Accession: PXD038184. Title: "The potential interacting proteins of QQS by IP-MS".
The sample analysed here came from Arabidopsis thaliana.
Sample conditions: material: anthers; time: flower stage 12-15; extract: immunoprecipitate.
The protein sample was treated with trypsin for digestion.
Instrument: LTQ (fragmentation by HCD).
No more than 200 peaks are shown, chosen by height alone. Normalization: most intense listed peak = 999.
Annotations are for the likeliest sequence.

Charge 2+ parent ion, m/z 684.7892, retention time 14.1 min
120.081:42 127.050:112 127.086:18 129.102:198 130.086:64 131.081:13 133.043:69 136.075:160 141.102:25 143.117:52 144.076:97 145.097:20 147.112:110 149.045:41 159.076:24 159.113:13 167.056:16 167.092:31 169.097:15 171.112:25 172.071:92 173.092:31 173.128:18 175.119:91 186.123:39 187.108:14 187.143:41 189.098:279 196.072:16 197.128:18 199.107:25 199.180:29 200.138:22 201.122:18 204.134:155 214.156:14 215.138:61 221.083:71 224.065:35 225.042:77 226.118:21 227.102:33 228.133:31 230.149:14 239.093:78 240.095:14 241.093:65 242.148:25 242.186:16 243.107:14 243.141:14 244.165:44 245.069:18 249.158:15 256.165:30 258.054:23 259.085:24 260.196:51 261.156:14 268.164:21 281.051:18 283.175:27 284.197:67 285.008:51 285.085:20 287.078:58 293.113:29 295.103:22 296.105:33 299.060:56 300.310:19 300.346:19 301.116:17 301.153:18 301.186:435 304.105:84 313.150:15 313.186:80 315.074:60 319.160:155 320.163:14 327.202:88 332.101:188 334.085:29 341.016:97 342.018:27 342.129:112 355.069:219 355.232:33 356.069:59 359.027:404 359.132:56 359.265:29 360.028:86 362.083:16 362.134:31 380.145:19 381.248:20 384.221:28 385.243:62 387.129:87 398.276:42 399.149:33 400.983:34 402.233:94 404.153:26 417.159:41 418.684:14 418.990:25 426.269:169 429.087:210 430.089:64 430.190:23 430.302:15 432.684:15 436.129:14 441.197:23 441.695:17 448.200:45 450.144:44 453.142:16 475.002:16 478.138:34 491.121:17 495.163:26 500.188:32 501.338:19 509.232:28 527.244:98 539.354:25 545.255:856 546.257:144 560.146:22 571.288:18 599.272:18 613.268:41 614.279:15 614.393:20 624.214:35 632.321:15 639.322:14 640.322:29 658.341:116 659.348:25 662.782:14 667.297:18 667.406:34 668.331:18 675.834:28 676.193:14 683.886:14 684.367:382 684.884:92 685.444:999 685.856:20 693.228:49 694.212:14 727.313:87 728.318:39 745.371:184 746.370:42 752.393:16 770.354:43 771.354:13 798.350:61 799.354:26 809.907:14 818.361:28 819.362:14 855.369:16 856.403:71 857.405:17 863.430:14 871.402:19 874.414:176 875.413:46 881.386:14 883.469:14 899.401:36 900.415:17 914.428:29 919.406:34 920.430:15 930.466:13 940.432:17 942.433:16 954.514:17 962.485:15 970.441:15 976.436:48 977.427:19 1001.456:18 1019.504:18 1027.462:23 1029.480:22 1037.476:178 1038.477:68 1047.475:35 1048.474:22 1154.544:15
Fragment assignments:
y1 +K	147.112
y2 +G	204.134
y3 +D	319.160
y4 +E	448.200
y5 +P	545.255
y6 +L	658.341
y7 +S	745.371
y8 +E	874.414
y9 +Y	1037.476
b1 +[Carbamidomethyl]-N	172.071
b2 +C[Carbamidomethyl]	332.101
b3 +Y	495.163
y1-H2O	129.102
y1-NH3	130.086
y2-H2O	186.123
y2-NH3	187.108
y3-H2O	301.153
y4-H2O	430.190
y5-H2O	527.244
y6-H2O	640.322
y8-H2O	856.403
b2-NH3	315.074
b3-NH3	478.138
b5-H2O	693.228
b5-NH3	694.212
a1	144.076
a2	304.105
internal-PED	342.129
internal-YES-H2O	362.134
internal-YES	380.145
internal-PEDG	399.149
internal-C[Carbamidomethyl]YE	453.142
immonium C(cam)	133.043
immonium Y	136.075
y3 isotope	320.163
y5 isotope	546.257
y6 isotope	659.348
y7 isotope	746.370
y8-H2O isotope	857.405
y8 isotope	875.413
y9 isotope	1038.477
Suggested sequence: [Carbamidomethyl]-NC[Carbamidomethyl]YESLPEDGK [0.90]
Elemental formula: C56H85N15O23S
Calculated mass: 1367.5663 Da
Precursor error: -1.8 ppm
Explained intensity: 34%
Bond coverage: 10 of 10
Measured neutral mass: 1367.564 Da